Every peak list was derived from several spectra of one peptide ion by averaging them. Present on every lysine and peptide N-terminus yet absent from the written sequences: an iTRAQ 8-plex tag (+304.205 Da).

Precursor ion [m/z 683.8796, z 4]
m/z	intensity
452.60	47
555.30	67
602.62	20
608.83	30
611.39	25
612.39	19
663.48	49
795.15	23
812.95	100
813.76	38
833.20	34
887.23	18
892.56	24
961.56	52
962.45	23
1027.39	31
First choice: DLEQNGFLDDLIYVLQTK (tentative, 60%)
Ion assignments: 892.56 y5; 812.95 y11^2; 961.56 b6; 611.39 b8^2; 1027.39 b15^2; 962.45 b6 isotope

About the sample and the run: Biological source: Arabidopsis thaliana. These are CID spectra. Fragments were measured at unit resolution, so match them within 0.5 m/z.